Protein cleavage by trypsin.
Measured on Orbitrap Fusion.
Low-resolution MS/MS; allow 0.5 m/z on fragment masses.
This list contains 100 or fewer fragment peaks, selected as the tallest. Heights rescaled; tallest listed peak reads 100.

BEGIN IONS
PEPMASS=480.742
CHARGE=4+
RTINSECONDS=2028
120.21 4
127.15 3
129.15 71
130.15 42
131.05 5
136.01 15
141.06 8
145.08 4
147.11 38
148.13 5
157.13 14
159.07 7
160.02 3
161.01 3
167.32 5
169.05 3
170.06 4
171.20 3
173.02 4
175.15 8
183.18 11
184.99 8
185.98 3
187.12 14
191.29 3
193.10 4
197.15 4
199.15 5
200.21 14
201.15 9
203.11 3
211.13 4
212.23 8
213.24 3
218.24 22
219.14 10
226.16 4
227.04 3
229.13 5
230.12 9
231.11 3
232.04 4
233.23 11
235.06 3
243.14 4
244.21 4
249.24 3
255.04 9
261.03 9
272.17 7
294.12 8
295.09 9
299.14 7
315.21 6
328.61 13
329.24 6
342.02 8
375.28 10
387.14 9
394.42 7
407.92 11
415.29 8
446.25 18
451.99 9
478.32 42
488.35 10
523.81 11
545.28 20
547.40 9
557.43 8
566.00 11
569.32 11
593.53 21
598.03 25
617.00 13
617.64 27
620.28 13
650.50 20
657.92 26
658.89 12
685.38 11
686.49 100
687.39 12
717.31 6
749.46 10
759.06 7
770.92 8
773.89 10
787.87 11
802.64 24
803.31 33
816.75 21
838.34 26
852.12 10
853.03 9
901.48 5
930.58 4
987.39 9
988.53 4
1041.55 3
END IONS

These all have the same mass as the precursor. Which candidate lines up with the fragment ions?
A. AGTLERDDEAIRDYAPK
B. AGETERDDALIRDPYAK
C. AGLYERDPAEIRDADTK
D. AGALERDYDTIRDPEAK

AGETERDDALIRDPYAK (B). Matched b and y ions stand at 13 for A, 15 for B, 6 for C and 8 for D.

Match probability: 98%
Peak identities:
| m/z | ion |
|---|---|
| 129.15 | b2 |
| 136.01 | immonium Y |
| 147.11 | y1 |
| 200.21 | y2-H2O |
| 218.24 | y2 |
| 230.12 | a3 |
| 375.28 | y6^2 |
| 478.32 | y4 |
| 488.35 | b5 or y8^2 |
| 523.81 | y9^2 |
| 749.46 | y6 |
| 852.12 | b15^2 |
| 1041.55 | b10-NH3 |